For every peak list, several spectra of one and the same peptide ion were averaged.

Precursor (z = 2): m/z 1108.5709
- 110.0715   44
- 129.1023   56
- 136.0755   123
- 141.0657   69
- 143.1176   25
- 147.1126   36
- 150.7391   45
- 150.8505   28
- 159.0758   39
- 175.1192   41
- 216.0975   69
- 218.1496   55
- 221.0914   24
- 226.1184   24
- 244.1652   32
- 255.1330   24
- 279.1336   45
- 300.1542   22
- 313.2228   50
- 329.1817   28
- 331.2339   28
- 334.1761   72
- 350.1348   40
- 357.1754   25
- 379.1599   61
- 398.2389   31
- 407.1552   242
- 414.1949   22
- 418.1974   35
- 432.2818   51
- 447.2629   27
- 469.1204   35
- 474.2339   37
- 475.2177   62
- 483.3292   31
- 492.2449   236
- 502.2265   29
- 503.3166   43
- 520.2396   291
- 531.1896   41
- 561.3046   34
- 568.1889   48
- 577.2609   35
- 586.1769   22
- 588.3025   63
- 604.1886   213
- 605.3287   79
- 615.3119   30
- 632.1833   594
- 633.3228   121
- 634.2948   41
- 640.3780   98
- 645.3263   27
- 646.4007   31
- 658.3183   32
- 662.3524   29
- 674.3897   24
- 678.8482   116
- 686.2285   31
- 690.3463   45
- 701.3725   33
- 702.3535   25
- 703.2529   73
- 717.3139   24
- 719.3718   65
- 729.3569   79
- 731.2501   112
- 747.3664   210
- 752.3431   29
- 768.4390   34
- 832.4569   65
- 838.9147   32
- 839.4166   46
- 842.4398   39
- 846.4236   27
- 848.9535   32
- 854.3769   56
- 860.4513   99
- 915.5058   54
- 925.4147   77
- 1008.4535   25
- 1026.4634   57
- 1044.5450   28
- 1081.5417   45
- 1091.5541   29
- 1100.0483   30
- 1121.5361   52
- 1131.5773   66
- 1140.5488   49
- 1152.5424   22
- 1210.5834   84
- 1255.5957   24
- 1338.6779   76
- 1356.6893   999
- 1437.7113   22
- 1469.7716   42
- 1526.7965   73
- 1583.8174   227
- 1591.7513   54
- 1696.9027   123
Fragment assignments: 110.0715 = imm. H, 129.1023 = y1-H2O, 136.0755 = imm. Y, 147.1126 = y1, 159.0758 = a2, 216.0975 = internal-QS, 218.1496 = y2, 221.0914 = internal-YG, 226.1184 = internal-PQ, 313.2228 = y3-H2O, 331.2339 = y3, 334.1761 = internal-YGI, 350.1348 = b3, 379.1599 = a4, 407.1552 = b4, 432.2818 = y4, 447.2629 = internal-YGIL, 492.2449 = a5, 502.2265 = b5-H2O, 503.3166 = y5, 520.2396 = b5, 605.3287 = a6, 615.3119 = b6-H2O, 633.3228 = b6, 640.3780 = y6, 662.3524 = a7, 678.8482 = y12^2, 690.3463 = b7, 717.3139 = internal-PQSEFQ, 719.3718 = a8, 729.3569 = b8-H2O, 747.3664 = b8, 768.4390 = y7, 832.4569 = a9, 842.4398 = b9-H2O, 848.9535 = y16^2, 860.4513 = b9, 915.5058 = y8, 1044.5450 = y9, 1100.0483 = parent-NH3^2, 1131.5773 = y10, 1338.6779 = y12-H2O, 1356.6893 = y12, 1469.7716 = y13, 1526.7965 = y14, 1583.8174 = y15, 1696.9027 = y16
Ranked matches:
1) N(deam)AYGILGGIPQSEFQHATIAK (very strong)
Mods: deamidation on N1
Monoisotopic mass: 2215.1273 Da
Backbone bonds with an ion: 17 of 20
Protein match: Inducible lysine decarboxylase (cadA, P0A9H3)
Location: 267-287
Species: Escherichia coli
Residues the ladder does not order: N1-Y3, P10-Q11

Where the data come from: The material is from Escherichia coli. Peptides were fragmented with HCD.